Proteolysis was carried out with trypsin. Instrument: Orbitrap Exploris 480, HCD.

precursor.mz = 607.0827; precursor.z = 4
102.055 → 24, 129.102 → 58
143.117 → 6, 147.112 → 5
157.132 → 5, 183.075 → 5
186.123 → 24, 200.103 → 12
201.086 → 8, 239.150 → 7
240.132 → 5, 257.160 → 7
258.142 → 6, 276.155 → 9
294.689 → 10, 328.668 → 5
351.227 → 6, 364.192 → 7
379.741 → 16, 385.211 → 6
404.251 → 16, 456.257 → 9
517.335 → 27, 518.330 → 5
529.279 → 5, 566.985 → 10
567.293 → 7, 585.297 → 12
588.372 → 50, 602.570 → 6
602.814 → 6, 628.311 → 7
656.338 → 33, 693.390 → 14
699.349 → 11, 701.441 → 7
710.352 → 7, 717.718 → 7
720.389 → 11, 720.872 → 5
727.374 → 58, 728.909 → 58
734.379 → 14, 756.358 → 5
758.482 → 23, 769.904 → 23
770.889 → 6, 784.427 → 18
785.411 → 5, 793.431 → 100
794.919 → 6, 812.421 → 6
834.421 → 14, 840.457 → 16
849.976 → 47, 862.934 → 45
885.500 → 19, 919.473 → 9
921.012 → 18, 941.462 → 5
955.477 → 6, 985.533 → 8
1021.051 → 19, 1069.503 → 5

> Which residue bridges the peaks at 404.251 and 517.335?
The peaks are 113.084 apart, matching leucine or isoleucine (L/I) with residue mass 113.084.

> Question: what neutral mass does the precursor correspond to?
Computed: 2424.302 Da. Method: (m/z − 1.00728) × 4.

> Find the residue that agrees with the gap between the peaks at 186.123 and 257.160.
A residue mass of 71.037, that of alanine (A), matches the observed gap of 71.037.

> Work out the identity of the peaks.
| m/z | ion |
|---|---|
| 102.055 | imm E |
| 129.102 | y1-H2O |
| 147.112 | y1 |
| 183.075 | int. AE-H2O |
| 186.123 | b2 |
| 200.103 | int. AQ |
| 201.086 | int. AE |
| 239.150 | b3-H2O |
| 240.132 | b3-NH3 |
| 257.160 | b3 |
| 258.142 | y2-H2O |
| 276.155 | y2 |
| 294.689 | y5^2+ |
| 328.668 | b7^2+ |
| 351.227 | y6^2+ |
| 364.192 | b8^2+ |
| 379.741 | y7^2+ |
| 385.211 | int. EAAL |
| 404.251 | y3 |
| 456.257 | b5 |
| 517.335 | y4 |
| 566.985 | y16^3+ |
| 567.293 | b6-H2O |
| 585.297 | b6 |
| 588.372 | y5 |
| 656.338 | b7 |
| 693.390 | y13^2+ |
| 710.352 | b8-NH3 |
| 720.389 | y14-NH3^2+ |
| 727.374 | b8 |
| 728.909 | y14^2+ |
| 734.379 | b15^2+ |
| 758.482 | y7 |
| 769.904 | b16^2+ |
| 784.427 | y15-H2O^2+ |
| 793.431 | y15^2+ |
| 834.421 | b17^2+ |
| 840.457 | b9 |
| 849.976 | y16^2+ |
| 862.934 | b18^2+ |
| 885.500 | y17^2+ |
| 919.473 | b19^2+ |
| 921.012 | y18^2+ |
| 985.533 | y19^2+ |
| 1021.051 | y20^2+ |

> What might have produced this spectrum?
#1 GKAQAEAALEAARAEAEGLALKEK - very high

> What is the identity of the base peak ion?
m/z 793.431 is assigned as y15^2+, that is, the last 15 residues (EAARAEAEGLALKEK), charge 2+.

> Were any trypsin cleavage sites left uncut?
Cleavage was missed after K2, R13 and K22, for a total of 3.